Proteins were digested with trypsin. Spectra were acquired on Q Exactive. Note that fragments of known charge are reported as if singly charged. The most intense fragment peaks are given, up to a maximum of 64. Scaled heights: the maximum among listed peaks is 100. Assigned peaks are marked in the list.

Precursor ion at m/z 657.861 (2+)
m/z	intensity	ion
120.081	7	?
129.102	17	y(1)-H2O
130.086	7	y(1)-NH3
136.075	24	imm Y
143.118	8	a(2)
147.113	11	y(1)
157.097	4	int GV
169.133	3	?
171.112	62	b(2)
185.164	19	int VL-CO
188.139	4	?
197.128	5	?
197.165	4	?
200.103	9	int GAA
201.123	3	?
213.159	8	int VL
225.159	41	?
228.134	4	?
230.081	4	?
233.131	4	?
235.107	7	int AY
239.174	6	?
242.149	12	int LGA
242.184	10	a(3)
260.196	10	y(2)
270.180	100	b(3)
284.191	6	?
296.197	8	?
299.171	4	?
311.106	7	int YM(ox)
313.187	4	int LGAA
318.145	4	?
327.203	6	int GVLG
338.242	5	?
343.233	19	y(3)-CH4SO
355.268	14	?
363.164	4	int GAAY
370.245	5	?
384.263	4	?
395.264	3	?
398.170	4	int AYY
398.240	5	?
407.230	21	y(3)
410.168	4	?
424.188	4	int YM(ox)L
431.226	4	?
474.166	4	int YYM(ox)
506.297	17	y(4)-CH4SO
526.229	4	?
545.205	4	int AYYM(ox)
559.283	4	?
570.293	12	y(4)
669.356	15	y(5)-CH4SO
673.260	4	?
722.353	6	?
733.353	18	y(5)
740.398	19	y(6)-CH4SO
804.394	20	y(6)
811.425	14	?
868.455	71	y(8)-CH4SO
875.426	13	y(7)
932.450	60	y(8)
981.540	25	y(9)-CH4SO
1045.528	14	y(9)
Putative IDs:
* LGVLGAAYYM(ox)LK 99%
PTMs: oxidation on M10
Formula: C62H99N13O16S
Intensity explained: 78%
Cleavages seen: 10 of 11
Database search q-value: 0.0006
Order not shown by the fragments: L1-G2